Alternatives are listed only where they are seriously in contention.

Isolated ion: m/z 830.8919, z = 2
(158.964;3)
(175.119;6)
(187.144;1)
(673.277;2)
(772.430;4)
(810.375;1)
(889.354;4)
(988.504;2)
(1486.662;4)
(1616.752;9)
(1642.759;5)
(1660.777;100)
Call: TLTYGDTDAAVQLDR with a sodium ion in place of a proton (+21.982 Da) (unlocalised)
Estimated confidence: 40%
Could also be: none close
Measured neutral mass: 1659.769 Da
Matched peaks:
(158.964;3) <n/a>
(175.119;6) <y1>
(187.144;1) <a2>
(673.277;2) <b6>
(772.430;4) <y7>
(810.375;1) <n/a>
(889.354;4) <b8>
(988.504;2) <y9>
(1486.662;4) <b14>
(1616.752;9) <n/a>
(1642.759;5) <n/a>
(1660.777;100) <precursor>

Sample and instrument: Sample organism: Candidatus Nitrosocaldus cavascurensis. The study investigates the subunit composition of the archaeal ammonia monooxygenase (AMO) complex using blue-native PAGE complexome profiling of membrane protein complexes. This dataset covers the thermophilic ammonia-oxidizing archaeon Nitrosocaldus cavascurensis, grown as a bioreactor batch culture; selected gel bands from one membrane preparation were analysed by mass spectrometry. Sample details: material: cell membrane fraction; medium: freshwater medium with 1 mM ammonium chloride and 1 mM pyruvate; setting: bioreactor batch culture at 68 °C, pH 7.0; extract: n-dodecyl-beta-D-maltoside solubilized membrane proteins, blue-native PAGE gel bands. The protease here was trypsin. Acquisition instrument: Q Exactive HF. Multiply charged fragments may be listed at their singly charged m/z, since the data were charge-deconvoluted.